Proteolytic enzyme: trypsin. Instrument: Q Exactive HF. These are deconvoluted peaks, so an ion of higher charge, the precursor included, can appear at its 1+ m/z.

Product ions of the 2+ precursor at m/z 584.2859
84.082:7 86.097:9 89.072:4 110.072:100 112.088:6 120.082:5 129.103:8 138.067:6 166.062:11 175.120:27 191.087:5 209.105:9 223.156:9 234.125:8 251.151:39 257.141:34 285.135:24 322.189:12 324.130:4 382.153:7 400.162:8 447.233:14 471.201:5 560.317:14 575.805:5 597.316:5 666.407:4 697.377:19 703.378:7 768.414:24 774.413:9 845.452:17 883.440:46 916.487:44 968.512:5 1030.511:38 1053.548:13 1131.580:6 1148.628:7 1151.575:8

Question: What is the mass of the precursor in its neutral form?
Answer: Result 1166.557 Da; calc: (m/z − 1.00728) × 2.

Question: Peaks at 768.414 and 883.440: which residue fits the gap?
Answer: Peak-to-peak difference 115.026; matches aspartate (D), residue mass 115.027.

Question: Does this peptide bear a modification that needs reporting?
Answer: No.

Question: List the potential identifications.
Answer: HFDAHLSANR
Confidence in the match: 0.99
Runners-up: nothing close

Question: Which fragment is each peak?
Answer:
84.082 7 unassigned
86.097 9 immonium L/I
89.072 4 unassigned
110.072 100 immonium H
112.088 6 immonium R-NH3
120.082 5 immonium F
129.103 8 unassigned
138.067 6 unassigned
166.062 11 unassigned
175.120 27 y1
191.087 5 unassigned
209.105 9 internal AH
223.156 9 internal HL-CO
234.125 8 unassigned
251.151 39 internal HL
257.141 34 a2
285.135 24 b2
322.189 12 internal AHL
324.130 4 internal DAH
382.153 7 b3-H2O
400.162 8 b3
447.233 14 y4
471.201 5 b4
560.317 14 y5
575.805 5 unassigned
597.316 5 unassigned
666.407 4 unassigned
697.377 19 y6
703.378 7 unassigned
768.414 24 y7
774.413 9 unassigned
845.452 17 unassigned
883.440 46 y8
916.487 44 unassigned
968.512 5 unassigned
1030.511 38 y9
1053.548 13 unassigned
1131.580 6 unassigned
1148.628 7 unassigned
1151.575 8 unassigned

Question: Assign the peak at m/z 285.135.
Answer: m/z 285.135, ion b2, the first 2 residues (HF), charge 1+.

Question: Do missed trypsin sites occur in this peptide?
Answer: Missed cleavages: none.

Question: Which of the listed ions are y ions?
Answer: y1, y4, y5, y6, y7, y8 and y9.

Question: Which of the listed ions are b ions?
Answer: b2, b3 and b4.